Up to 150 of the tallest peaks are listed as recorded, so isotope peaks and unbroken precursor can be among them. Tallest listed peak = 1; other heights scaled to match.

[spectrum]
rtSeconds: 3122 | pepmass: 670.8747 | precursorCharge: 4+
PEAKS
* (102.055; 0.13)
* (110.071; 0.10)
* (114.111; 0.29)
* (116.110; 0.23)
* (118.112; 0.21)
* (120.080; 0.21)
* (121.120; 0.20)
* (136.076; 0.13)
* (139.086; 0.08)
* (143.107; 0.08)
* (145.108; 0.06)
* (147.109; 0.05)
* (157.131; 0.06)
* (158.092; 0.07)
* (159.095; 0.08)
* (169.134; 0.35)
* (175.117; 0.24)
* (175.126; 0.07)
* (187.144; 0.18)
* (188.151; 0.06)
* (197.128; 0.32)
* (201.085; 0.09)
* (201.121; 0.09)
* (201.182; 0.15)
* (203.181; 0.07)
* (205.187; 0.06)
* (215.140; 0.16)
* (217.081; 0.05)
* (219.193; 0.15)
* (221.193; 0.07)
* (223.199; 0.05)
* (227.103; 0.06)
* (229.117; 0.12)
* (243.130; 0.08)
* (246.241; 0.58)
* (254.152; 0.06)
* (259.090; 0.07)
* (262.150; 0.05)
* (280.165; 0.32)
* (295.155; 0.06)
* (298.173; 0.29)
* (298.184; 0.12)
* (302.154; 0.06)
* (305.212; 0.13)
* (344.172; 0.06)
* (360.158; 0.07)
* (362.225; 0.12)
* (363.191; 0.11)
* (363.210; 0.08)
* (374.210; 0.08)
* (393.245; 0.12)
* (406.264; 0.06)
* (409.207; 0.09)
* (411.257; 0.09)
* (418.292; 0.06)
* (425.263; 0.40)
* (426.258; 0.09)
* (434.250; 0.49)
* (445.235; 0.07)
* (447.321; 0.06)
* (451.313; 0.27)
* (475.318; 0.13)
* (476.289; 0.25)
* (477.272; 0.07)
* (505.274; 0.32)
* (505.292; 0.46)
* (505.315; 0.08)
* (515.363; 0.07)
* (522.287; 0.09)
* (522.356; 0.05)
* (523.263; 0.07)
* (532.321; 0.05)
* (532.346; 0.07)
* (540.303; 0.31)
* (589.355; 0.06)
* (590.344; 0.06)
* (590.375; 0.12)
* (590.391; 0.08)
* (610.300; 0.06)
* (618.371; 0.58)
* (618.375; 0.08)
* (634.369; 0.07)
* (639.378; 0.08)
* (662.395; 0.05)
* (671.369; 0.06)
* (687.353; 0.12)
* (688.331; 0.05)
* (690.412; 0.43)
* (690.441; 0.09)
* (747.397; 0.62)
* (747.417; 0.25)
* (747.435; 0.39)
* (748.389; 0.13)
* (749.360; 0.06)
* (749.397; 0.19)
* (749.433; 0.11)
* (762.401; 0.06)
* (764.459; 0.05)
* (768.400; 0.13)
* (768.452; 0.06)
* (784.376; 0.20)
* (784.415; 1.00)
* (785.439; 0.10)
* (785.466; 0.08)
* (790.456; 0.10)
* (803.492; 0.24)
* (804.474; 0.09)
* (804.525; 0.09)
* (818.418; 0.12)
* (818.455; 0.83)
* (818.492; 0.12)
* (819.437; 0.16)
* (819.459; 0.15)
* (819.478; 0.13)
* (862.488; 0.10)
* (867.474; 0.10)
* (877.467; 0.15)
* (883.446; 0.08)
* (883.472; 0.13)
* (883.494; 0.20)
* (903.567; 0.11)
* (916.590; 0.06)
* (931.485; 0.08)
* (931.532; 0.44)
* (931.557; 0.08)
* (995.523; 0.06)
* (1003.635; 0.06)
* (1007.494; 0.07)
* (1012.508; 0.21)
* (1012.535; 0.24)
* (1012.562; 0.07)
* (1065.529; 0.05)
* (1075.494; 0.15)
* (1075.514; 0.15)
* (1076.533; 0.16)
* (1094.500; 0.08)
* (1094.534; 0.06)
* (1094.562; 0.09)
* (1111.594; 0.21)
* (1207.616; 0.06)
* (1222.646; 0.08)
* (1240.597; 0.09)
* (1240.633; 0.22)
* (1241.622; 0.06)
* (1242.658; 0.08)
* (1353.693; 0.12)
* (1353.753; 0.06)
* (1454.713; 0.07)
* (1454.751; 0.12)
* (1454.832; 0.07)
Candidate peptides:
1) (+304.21)-EALEALVPVTIEVEVPFDLHR [almost certain, 99%]
PTMs: an iTRAQ 8-plex tag on the N-terminus
Chemical formula: C116[13C]7H198N29[15N]O36
Explained intensity: 39%
Backbone bonds with an ion: 16 of 20
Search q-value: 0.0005
Measured neutral mass: 2679.470 Da
Interpreted peaks: 102.055 = imm(E) | 110.071 = imm(H) | 114.111 = reporter | 116.110 = reporter | 118.112 = reporter | 121.120 = reporter | 158.092 = y1-NH3 | 175.117 = y1 | 280.165 = internal-PVT-H2O | 295.155 = y2-NH3 | 298.173 = internal-PVT | 305.212 = whole tag | 406.264 = a1 | 411.257 = internal-PVTI | 425.263 = y3 | 434.250 = b1 | 505.292 = b2 | 522.287 = y4-H2O | 523.263 = y4-NH3 | 540.303 = internal-PVTIE | 590.375 = a3 | 610.300 = internal-PFDLH | 618.375 = b3 | 687.353 = y5 | 747.417 = b4 | 768.400 = y13-H2O++ | 784.415 = y6 | 790.456 = a5 | 818.455 = b5 | 819.459 = b5 13C | 883.472 = y7 | 931.532 = b6 | 1012.508 = y8 | 1094.562 = y9-NH3 | 1111.594 = y9 | 1240.633 = y10 | 1353.693 = y11 | 1454.751 = y12

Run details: The biological source of the sample is Felis catus. Sample conditions: time: 7 days post-infection. Peptides were produced with trypsin as the protease. Which instrument? TripleTOF 5600.